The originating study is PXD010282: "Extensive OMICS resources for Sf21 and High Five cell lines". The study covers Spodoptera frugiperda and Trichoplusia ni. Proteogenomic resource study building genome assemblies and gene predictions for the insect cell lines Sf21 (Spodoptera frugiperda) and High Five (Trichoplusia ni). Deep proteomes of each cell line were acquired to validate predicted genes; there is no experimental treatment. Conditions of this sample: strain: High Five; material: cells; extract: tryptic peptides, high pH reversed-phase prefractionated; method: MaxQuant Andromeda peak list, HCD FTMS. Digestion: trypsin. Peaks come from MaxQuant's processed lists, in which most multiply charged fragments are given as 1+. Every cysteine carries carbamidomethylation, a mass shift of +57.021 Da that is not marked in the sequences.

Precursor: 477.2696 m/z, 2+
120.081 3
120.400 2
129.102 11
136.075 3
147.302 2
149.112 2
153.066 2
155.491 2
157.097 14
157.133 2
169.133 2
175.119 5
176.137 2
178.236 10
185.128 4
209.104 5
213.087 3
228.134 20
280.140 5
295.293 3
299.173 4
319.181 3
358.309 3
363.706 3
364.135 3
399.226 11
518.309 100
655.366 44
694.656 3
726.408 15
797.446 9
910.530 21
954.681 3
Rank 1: (carb)-LAAHPVFR
Reliability: 0.85
Modifications: carbamylation on the N-terminus; Elemental formula: C44H68N14O10; Share of listed intensity explained: 77%; Bond coverage: 5 of 7; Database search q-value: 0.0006; Observed mass: 952.525 Da; Order not shown by the fragments: P5-F7
Marked peaks: [(120.081, "imm F"), (129.102, "a_1"), (157.097, "b_1"), (175.119, "y_1"), (209.104, "internal-AH"), (228.134, "b_2"), (280.140, "internal-AAH"), (299.173, "b_3"), (363.706, "y_6(2+)"), (399.226, "y_7(2+)"), (518.309, "y_4"), (655.366, "y_5"), (726.408, "y_6"), (797.446, "y_7")]